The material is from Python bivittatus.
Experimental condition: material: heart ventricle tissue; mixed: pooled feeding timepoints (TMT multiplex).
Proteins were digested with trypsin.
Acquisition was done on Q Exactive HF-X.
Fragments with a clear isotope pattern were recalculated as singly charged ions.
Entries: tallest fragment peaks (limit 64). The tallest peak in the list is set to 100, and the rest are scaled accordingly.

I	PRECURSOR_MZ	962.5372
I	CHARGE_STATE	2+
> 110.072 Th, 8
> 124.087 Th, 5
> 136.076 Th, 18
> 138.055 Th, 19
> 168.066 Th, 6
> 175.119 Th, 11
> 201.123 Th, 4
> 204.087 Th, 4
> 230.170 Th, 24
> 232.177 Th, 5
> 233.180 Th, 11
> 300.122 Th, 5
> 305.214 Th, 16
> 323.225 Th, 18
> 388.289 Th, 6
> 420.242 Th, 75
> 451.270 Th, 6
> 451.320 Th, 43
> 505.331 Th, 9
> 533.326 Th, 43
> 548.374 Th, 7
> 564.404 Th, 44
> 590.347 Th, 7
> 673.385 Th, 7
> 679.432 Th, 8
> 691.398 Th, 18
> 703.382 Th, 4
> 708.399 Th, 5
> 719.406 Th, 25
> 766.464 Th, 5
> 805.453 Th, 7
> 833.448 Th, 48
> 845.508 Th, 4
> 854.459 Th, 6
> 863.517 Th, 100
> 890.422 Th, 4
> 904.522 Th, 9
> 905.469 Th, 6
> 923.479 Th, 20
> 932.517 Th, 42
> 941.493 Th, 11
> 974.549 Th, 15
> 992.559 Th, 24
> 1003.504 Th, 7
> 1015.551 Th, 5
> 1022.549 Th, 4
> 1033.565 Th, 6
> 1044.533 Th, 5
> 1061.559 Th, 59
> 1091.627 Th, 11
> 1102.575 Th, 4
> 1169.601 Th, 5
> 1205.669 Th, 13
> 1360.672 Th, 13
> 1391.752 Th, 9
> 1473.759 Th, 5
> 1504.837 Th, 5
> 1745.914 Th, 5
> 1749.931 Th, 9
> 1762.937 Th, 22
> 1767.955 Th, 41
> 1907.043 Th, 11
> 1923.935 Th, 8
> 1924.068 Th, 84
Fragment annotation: 451.320: y1 +K(+304.21) | 564.404: y2 +L | 679.432: y3 +D | 766.464: y4 +S | 863.517: y5 +P | 992.559: y6 +E | 1091.627: y7 +V | 1205.669: y8 +N | 1391.752: y9 +W | 1504.837: y10 +I | 420.242: b1 +(+304.21)-D | 533.326: b2 +I | 719.406: b3 +W | 833.448: b4 +N | 932.517: b5 +V | 1061.559: b6 +E | 1360.672: b9 +PSD | 1473.759: b10 +L | 845.508: y5-18 | 974.549: y6-18 | 1044.533: b6-17 | 505.331: a2 | 805.453: a4 | 904.522: a5 | 1033.565: a6 | 1924.068: p | 300.122: internal PSD | 305.214: cleaved tag
Peptide call: (+304.21)-DIWNVEPSDLK(+304.21)
Confidence in the match: confident
Could also be: none in contention
Precursor mass error: -0.0 ppm
Protein match: Alpha-1,4 glucan phosphorylase (PYGL, A0A9F2R5Y2)
Protein's organism: Python bivittatus
Stretches of unproven order: none